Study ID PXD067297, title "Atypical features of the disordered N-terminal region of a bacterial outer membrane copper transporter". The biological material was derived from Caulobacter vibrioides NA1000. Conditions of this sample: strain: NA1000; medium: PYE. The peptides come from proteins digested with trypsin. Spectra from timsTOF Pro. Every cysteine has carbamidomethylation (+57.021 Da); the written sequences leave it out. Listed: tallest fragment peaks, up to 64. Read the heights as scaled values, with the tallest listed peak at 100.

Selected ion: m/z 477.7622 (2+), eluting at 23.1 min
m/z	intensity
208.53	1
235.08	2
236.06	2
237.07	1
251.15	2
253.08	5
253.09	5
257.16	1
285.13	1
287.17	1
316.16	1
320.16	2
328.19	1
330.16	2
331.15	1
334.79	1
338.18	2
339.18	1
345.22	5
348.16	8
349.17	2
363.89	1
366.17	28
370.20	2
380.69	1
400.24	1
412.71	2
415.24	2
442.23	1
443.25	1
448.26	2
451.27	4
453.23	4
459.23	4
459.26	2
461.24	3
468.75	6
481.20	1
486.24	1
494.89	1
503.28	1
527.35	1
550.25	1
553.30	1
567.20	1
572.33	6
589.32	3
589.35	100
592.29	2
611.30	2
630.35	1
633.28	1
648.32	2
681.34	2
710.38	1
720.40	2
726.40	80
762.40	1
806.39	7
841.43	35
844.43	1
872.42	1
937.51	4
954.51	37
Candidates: {"LDHLMAVR": "99%"}
Formula: C41H71N13O11S
Error: -1.9 ppm
Explained intensity: 82%
Backbone bonds with an ion: 5 of 7
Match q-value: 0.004
Protein match: Zinc-dependent metalloprotease, MMP subfamily 2 (CCNA_03467, A0A0H3CF07)
Protein positions: 548-555
Order taken from the database: L4-M5, V7-R8
Interpreted peaks:
208.53	1	?
235.08	2	?
236.06	2	?
237.07	1	?
251.15	2	int(HL)
253.08	5	?
253.09	5	int(DH)
257.16	1	y2-NH3
285.13	1	?
287.17	1	?
316.16	1	int(LMA)
320.16	2	?
328.19	1	y3-NH3
330.16	2	?
331.15	1	?
334.79	1	?
338.18	2	a3
339.18	1	?
345.22	5	y3
348.16	8	b3-H2O
349.17	2	?
363.89	1	?
366.17	28	b3
370.20	2	?
380.69	1	?
400.24	1	?
412.71	2	y7-NH3²⁺
415.24	2	?
442.23	1	?
443.25	1	?
448.26	2	?
451.27	4	?
453.23	4	int(HLMA)
459.23	4	y4-NH3
459.26	2	?
461.24	3	b4-H2O
468.75	6	precursor-H2O²⁺
481.20	1	?
486.24	1	?
494.89	1	?
503.28	1	?
527.35	1	?
550.25	1	?
553.30	1	?
567.20	1	?
572.33	6	y5-NH3
589.32	3	?
589.35	100	y5
592.29	2	b5-H2O
611.30	2	?
630.35	1	?
633.28	1	?
648.32	2	?
681.34	2	b6
710.38	1	?
720.40	2	?
726.40	80	y6
762.40	1	b7-H2O
806.39	7	?
841.43	35	y7
844.43	1	?
872.42	1	?
937.51	4	?
954.51	37	precursor